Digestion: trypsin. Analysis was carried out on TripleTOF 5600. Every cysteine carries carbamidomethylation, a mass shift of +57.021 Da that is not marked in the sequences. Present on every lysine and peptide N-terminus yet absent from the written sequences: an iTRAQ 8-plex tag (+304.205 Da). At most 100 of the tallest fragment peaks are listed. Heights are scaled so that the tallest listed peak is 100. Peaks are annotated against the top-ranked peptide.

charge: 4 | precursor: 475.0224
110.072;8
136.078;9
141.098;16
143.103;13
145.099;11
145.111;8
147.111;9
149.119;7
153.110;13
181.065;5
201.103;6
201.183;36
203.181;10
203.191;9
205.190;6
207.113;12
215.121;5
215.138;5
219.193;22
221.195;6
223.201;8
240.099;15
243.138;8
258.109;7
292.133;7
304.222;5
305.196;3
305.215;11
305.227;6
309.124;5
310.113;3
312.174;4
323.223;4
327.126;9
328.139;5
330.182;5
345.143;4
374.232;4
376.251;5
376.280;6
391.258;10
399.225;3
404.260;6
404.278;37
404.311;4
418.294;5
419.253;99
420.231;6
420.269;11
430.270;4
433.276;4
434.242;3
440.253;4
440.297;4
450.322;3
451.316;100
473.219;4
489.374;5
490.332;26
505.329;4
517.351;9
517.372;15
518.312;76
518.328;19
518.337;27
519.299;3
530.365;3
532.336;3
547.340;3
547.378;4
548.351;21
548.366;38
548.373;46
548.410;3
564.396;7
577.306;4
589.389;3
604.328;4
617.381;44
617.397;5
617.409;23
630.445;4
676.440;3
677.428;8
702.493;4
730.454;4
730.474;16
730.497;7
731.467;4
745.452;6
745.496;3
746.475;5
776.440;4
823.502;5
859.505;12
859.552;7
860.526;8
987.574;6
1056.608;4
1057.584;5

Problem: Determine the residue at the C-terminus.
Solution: Lysine (K)

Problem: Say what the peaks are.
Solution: y1+ at 451.316; y2+ at 548.373; y4+ at 676.440; y5+ at 823.502; b1+ at 419.253; b2+ at 518.328; b3+ at 617.397; b4+ at 730.474; b5+ at 859.505; b6+ at 987.574; b7-H2O+ at 1056.608; b7-NH3+ at 1057.584; a1+ at 391.258; a2+ at 490.332; a3+ at 589.389; int(EQS) at 345.143; whole tag at 305.215

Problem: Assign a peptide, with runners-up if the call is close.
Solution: NVVIEQSFGAPK
P(correct): 99%